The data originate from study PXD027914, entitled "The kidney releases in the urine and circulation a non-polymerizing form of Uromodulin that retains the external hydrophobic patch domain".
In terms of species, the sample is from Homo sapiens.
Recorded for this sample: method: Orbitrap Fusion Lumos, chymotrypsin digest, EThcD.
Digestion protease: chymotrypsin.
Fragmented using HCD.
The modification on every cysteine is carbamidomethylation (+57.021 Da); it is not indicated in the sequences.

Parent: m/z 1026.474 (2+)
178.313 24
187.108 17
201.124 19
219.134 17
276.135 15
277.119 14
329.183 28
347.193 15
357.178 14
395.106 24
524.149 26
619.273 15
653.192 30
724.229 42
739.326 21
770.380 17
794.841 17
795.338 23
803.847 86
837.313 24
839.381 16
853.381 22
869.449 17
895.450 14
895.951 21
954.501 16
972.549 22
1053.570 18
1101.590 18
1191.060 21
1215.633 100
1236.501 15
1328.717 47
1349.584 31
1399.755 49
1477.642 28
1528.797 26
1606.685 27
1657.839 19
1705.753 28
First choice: CSM(+15.99)EEAINERIQEVAGSL
Confidence: secure, 99%
Could also be: nothing close
Modified residues: oxidation on M3; Matched intensity: 78%; Bonds covered: 13 of 17; From protein: Resistin (RETN, Q9HD89); Species: Homo sapiens; Order not shown by the fragments: C1-M3, A15-G16, S17-L18
Assigned peaks:
201.124	y2-H2O
219.134	y2
329.183	y4-H2O
347.193	y4
357.178	int INE
395.106	b3
524.149	b4
653.192	b5
724.229	b6
739.326	b12++
794.841	b13-H2O++
795.338	b13-NH3++
803.847	b13++
837.313	b7
853.381	b14++
972.549	y9
1101.590	y10
1215.633	y11
1236.501	b10
1328.717	y12
1349.584	b11
1399.755	y13
1477.642	b12
1528.797	y14
1606.685	b13
1657.839	y15
1705.753	b14